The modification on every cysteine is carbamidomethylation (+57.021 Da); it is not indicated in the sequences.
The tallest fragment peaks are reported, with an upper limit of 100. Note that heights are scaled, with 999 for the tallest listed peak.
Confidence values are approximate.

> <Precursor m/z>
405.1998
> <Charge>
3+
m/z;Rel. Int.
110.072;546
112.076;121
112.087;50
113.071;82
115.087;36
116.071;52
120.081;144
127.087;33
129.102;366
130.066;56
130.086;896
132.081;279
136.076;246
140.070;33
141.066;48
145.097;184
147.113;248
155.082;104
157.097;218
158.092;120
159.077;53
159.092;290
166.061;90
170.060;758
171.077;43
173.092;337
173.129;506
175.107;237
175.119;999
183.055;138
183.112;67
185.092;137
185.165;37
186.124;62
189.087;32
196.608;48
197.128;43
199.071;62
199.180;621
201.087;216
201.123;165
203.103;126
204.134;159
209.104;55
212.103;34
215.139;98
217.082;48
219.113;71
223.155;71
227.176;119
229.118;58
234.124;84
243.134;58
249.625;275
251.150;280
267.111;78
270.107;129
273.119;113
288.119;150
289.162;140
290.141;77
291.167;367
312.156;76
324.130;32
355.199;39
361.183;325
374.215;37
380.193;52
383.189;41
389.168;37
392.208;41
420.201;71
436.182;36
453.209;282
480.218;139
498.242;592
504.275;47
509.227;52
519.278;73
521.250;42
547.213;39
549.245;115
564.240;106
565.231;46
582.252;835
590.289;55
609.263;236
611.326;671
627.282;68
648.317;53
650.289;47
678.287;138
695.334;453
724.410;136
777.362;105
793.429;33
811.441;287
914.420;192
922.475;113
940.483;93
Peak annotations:
y1 +K	147.113
y2 +G	204.134
y3 +S	291.167
y5 +ID	519.278
y6 +E	648.317
y7 +E	777.362
y8 +H	914.420
y1-H2O	129.102
y1-NH3	130.086
y2-H2O	186.124
y4-NH3	389.168
b7-H2O^2	453.209
immonium H	110.072
immonium W	159.092
Leading candidate: WLHEEIDSGK
P(correct): 99%
Precursor mass error: +0.1 ppm
Share of listed intensity explained: 21%
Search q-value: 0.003
Residues whose order the peaks leave open: W1-L2, I6-D7

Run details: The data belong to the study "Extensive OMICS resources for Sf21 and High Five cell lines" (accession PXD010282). The study covers Spodoptera frugiperda and Trichoplusia ni. Recorded for this sample: strain: Sf21; material: cells; extract: tryptic peptides, high pH reversed-phase prefractionated; method: MaxQuant Andromeda peak list, HCD FTMS. Protein digestion was performed with trypsin. Fragment m/z values are singly charged equivalents where a charge could be assigned, and as recorded otherwise.